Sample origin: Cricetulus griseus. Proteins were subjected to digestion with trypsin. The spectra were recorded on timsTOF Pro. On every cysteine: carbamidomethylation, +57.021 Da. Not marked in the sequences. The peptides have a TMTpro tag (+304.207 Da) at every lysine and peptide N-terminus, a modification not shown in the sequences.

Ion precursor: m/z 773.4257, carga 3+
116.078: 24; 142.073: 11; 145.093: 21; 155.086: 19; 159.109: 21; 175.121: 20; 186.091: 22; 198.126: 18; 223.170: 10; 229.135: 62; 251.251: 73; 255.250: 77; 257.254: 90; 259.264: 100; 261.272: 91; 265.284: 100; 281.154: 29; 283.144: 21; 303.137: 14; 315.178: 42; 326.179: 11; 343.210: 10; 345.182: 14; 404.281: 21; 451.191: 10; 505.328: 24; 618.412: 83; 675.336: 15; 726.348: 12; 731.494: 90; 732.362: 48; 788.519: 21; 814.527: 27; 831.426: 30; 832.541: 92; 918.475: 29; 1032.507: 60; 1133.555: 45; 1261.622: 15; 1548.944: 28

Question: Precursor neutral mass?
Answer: First m/z − 1.00728, then × 3: 2317.255 Da.

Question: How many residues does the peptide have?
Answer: It contains 22 residues.

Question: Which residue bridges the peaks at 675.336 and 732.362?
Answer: It works out to 57.026, which fits glycine (G) (residue mass 57.021).

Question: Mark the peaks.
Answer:
175.121: y(1)+
404.281: b(1)+
505.328: b(2)+
618.412: b(3)+
675.336: y(7)+
731.494: b(4)+
732.362: y(8)+
814.527: b(5)-H2O+
831.426: y(9)+
832.541: b(5)+
918.475: y(10)+
1032.507: y(12)+
1133.555: y(13)+
1261.622: y(15)+

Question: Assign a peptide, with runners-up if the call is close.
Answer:
1. VTLLTPQGATGGSVGATAEGAR (0.99)

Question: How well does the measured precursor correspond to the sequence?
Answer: We calculate m/z 773.4260, so the error is -0.4 ppm.

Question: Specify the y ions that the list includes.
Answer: y1, y7, y8, y9, y10, y12, y13 and y15.

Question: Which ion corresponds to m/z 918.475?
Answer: m/z 918.475, ion y(10)+, the last 10 residues (SVGATAEGAR), charge 1+.